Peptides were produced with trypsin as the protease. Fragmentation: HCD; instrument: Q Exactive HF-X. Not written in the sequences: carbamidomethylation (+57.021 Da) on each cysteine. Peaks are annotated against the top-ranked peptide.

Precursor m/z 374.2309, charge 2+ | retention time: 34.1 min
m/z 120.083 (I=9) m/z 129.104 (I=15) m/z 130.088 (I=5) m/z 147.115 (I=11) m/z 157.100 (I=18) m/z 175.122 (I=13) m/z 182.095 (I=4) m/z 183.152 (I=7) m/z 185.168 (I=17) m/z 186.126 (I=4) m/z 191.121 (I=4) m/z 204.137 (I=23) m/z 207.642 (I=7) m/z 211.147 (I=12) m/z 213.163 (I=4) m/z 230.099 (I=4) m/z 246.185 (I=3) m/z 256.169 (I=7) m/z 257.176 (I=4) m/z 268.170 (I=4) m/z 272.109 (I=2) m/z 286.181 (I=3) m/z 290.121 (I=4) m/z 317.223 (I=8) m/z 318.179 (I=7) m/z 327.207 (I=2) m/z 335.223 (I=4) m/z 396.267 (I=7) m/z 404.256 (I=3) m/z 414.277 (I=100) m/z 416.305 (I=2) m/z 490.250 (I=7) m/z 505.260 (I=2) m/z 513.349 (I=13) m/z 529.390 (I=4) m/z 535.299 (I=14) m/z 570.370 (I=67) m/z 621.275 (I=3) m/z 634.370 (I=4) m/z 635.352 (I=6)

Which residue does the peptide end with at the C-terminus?
Lysine, K.

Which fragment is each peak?
147.115 (y1 +K); 246.185 (y2 +V); 317.223 (y3 +A); 404.256 (y4 +S); 535.299 (y5 +M); 634.370 (y6 +V); 213.163 (b2 +LV); 129.104 (y1-H2O); 130.088 (y1-NH3); 185.168 (a2)

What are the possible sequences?
LVMSAVK [0.99]

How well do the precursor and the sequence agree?
Calc. m/z 374.2253, error +15.0 ppm.

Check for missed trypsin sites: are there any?
No, none.

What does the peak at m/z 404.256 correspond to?
The identity of the m/z 404.256 peak is y4: the last 4 residues (SAVK), charge 1+.